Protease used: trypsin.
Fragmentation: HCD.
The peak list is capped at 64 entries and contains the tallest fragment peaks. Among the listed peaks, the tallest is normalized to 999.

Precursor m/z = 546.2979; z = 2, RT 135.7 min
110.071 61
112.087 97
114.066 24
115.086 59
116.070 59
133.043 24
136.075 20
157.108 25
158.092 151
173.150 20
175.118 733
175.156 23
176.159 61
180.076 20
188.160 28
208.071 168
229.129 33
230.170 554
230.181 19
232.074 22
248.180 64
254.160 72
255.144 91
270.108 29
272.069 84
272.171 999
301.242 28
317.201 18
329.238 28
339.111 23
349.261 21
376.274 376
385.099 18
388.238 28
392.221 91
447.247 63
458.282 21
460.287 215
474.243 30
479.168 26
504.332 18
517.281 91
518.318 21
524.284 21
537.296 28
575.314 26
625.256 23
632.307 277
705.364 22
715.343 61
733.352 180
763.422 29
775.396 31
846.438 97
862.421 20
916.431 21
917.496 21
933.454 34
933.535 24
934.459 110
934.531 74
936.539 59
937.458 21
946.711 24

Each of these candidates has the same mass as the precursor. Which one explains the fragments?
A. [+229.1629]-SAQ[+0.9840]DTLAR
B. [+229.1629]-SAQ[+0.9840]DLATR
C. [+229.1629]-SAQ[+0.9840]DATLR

Select A ([+229.1629]-SAQ[+0.9840]DTLAR). Matched b and y ions stand at 10 for A, 8 for B and 8 for C.

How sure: 0.99
Fragment assignments: 175.118 (y1 +R) | 460.287 (y4 +TLA) | 575.314 (y5 +D) | 775.396 (y7 +AQ[+0.9840]) | 317.201 (b1 +[+229.1629]-S) | 388.238 (b2 +A) | 517.281 (b3 +Q[+0.9840]) | 632.307 (b4 +D) | 733.352 (b5 +T) | 846.438 (b6 +L) | 157.108 (y1-H2O) | 158.092 (y1-NH3) | 229.129 (y2-NH3) | 715.343 (b5-H2O) | 705.364 (a5) | 537.296 (parent-H2O 2+) | 112.087 (imm R-NH3) | 230.170 (tag ion)